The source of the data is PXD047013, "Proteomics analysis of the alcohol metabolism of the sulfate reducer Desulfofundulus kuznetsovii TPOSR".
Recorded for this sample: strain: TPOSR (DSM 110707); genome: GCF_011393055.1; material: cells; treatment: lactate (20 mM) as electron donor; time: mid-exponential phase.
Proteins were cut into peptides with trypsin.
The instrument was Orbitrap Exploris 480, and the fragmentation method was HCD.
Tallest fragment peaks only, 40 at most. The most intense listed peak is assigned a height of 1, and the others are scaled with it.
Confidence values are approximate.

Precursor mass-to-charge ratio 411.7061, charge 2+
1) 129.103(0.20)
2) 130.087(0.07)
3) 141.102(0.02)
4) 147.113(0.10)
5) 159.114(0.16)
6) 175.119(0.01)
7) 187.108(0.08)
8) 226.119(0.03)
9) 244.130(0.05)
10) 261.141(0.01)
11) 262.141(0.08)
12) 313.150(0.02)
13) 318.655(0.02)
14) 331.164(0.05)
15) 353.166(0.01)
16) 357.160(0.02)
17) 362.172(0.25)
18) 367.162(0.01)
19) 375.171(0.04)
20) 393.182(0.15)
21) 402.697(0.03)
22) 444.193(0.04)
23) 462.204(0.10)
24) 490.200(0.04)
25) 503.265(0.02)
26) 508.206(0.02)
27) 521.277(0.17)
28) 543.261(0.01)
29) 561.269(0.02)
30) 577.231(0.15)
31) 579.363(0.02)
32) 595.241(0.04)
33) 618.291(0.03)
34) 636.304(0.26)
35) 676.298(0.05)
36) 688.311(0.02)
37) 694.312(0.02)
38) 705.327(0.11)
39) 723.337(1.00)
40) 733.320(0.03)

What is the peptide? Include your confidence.
VSDKMDK
Conf.: very strong

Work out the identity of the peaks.
129.103 is y1-H2O, 130.087 is y1-NH3, 147.113 is y1, 159.114 is a2, 187.108 is b2, 244.130 is y2-H2O, 261.141 is y4 2+, 262.141 is y2, 313.150 is SDK-H2O internal, 318.655 is y5 2+, 331.164 is SDK internal, 353.166 is y6-H2O 2+, 362.172 is y6 2+, 375.171 is y3-H2O, 393.182 is y3, 402.697 is precursor-H2O 2+, 462.204 is SDKM internal, 490.200 is DKMD internal, 503.265 is y4-H2O, 521.277 is y4, 543.261 is b5-H2O, 561.269 is b5, 618.291 is y5-H2O, 636.304 is y5, 676.298 is b6, 705.327 is y6-H2O, 723.337 is y6

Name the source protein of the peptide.
Small ribosomal subunit protein uS17 (rpsQ, A0A6N7IMN7, Desulfofundulus thermobenzoicus), residues 15 to 21; the same sequence is also encoded elsewhere (other genes: 1).

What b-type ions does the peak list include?
b2, b5 and b6.

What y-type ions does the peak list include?
y1, y2, y3, y4, y5 and y6.